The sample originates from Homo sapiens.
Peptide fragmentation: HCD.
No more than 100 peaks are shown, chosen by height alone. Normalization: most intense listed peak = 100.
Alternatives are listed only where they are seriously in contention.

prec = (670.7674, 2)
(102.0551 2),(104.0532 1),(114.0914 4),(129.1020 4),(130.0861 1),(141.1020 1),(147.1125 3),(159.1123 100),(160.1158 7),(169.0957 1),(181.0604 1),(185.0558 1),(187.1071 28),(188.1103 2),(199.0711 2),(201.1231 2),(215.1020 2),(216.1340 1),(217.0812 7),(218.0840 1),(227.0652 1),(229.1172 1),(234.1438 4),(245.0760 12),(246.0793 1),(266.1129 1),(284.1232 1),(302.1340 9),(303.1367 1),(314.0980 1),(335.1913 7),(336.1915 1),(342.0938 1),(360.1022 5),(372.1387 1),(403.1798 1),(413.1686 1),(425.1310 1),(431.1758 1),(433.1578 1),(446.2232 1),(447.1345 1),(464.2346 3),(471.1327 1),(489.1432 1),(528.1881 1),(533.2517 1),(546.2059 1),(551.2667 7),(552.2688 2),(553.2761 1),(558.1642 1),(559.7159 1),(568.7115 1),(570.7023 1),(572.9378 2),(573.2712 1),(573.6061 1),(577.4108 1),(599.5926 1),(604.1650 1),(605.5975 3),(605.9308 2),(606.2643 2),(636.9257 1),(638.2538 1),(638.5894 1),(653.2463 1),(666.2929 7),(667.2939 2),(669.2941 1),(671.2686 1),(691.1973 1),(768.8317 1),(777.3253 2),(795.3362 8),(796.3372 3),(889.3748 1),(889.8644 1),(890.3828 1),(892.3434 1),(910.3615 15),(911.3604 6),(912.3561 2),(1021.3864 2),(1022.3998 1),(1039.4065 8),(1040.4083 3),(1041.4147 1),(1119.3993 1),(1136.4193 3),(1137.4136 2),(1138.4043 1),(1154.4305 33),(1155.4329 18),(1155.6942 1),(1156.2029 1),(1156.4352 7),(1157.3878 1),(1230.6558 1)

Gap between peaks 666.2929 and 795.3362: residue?
Peak-to-peak difference 129.0433; matches glutamate (E), residue mass 129.0426.

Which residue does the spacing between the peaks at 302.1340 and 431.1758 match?
gap=129.0418; residue=glutamate (E); residue mass=129.0426

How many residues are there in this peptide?
Length: 12 residues.

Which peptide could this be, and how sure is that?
{"SVDEDEDSETSK": 0.99}

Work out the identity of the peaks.
immonium E: 102.0551
y1-18: 129.1020
y1-17: 130.0861
y1: 147.1125
a2: 159.1123
a2 isotope: 160.1158
b2-18: 169.0957
b2: 187.1071
b2 isotope: 188.1103
int(SE-18): 199.0711
int(VD): 215.1020
y2-18: 216.1340
int(SE): 217.0812
int(SE) isotope: 218.0840
int(DE-18): 227.0652
y2: 234.1438
int(DE): 245.0760
int(DE) isotope: 246.0793
b3-18: 284.1232
b3: 302.1340
b3 isotope: 303.1367
y3: 335.1913
y3 isotope: 336.1915
int(DED-18): 342.0938
int(DED): 360.1022
a4: 403.1798
b4-18: 413.1686
b4: 431.1758
int(DSET): 433.1578
y4-18: 446.2232
int(DEDS): 447.1345
y4: 464.2346
int(DEDE): 489.1432
b5-18: 528.1881
y5-18: 533.2517
b5: 546.2059
y5: 551.2667
y5 isotope: 552.2688
y5 2nd isotope: 553.2761
y10-18^2+: 568.7115
y6: 666.2929
y6 isotope: 667.2939
y7-18: 777.3253
y7: 795.3362
y7 isotope: 796.3372
y8-18: 892.3434
y8: 910.3615
y8 isotope: 911.3604
y8 2nd isotope: 912.3561
y9-18: 1021.3864
y9: 1039.4065
y9 isotope: 1040.4083
y9 2nd isotope: 1041.4147
y10-18: 1136.4193
y10-18 isotope: 1137.4136
y10: 1154.4305
y10 isotope: 1155.4329
y10 2nd isotope: 1156.4352

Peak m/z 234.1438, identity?
The peak at m/z 234.1438 is assigned to y2, which represents the last 2 residues (SK), charge 1+.